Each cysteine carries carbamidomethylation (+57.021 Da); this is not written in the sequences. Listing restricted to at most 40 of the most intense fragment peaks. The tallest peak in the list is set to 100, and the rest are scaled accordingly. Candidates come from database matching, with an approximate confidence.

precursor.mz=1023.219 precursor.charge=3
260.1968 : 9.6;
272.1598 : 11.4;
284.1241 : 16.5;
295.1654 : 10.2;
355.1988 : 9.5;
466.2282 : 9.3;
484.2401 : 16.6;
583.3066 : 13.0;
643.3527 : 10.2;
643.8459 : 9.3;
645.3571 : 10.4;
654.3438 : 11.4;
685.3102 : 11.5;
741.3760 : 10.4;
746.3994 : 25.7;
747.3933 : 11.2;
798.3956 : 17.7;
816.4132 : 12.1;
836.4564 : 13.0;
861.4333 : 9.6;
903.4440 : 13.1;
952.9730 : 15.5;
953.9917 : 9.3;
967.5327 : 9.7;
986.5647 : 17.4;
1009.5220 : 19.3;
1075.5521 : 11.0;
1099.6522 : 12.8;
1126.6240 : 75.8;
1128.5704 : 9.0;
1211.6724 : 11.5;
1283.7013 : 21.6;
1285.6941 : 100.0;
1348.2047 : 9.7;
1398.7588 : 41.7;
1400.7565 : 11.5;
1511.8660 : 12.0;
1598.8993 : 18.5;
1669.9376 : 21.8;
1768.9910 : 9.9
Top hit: SLATEGSGLPADSLVASILPITLDTPMNRK [firm]
PTMs: none
Molecular formula: C133H227N35O45S
Calculated monoisotopic mass: 3066.6271 Da
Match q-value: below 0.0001
From protein: Dihydropteridine reductase (100114241, A0A7M7G7Z3)
Residues: 158-187
Order not fixed by the main ion series: S1-A3, T4-E5, G6-S7, G8-L9, P10-L14, P20-I21, T22-L23, P26-K30
Identified fragments:
- b3, 272.1598
- internal PAD, 284.1241
- b4-H2O, 355.1988
- b5-H2O, 484.2401
- internal PADSLV, 583.3066
- y11++, 643.3527
- y5, 645.3571
- b8-H2O, 685.3102
- y6, 746.3994
- b9-H2O, 798.3956
- b9, 816.4132
- y7, 861.4333
- y9, 1075.5521
- y21++, 1126.6240
- y23++, 1211.6724
- y25++, 1283.7013
- y11, 1285.6941
- y13, 1511.8660
- y14, 1598.8993
- y15, 1669.9376
- y16, 1768.9910

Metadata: The sample under study is from Nasonia vitripennis. Proteins were subjected to digestion with trypsin. Run on Q Exactive HF.